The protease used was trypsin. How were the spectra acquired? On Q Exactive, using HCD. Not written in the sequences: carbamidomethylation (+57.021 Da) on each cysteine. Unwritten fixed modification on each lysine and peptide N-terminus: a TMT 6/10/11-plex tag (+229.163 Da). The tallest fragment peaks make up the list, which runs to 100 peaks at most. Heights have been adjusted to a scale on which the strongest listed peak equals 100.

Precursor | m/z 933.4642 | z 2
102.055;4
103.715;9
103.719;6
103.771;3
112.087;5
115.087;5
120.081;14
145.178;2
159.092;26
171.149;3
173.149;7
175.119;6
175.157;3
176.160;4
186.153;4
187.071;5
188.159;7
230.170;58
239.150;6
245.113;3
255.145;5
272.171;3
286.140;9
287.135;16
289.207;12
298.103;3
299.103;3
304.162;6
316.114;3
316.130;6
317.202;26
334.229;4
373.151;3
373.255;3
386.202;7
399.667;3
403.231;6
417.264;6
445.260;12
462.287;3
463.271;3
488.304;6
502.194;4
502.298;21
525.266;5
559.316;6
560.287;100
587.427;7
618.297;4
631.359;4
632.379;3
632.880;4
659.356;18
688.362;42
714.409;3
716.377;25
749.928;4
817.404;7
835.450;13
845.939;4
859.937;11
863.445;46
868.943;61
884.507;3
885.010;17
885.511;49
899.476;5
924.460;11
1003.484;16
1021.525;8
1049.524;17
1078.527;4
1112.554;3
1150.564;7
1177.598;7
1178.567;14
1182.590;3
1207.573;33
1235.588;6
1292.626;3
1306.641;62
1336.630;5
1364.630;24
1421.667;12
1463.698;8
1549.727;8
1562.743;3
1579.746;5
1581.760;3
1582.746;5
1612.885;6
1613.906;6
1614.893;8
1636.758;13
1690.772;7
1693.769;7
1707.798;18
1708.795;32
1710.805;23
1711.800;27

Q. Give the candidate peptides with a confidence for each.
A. SQDVGFWEGEVVRE
ID confidence: 99%
Other possibilities: none

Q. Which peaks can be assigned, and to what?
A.
102.055: E immonium
112.087: R-NH3 immonium
120.081: F immonium
159.092: W immonium
187.071: int(EG)
230.170: intact tag
286.140: int(GEV)
287.135: y2-NH3
289.207: a1
298.103: int(EGE-H2O)
304.162: y2
316.114: int(EGE)
316.130: int(WE)
317.202: b1
373.151: int(WEG)
386.202: y3-NH3
403.231: y3
417.264: a2
445.260: b2
502.194: int(WEGE)
502.298: y4
560.287: b3
631.359: a4
659.356: b4
688.362: y6
716.377: b5
817.404: y7
835.450: a6
859.937: b13 2+
863.445: b6
924.460: p-H2O 2+
1003.484: y8
1021.525: a7
1049.524: b7
1178.567: b8
1207.573: y10
1235.588: b9
1306.641: y11
1336.630: a10
1364.630: b10
1421.667: y12
1463.698: b11
1549.727: y13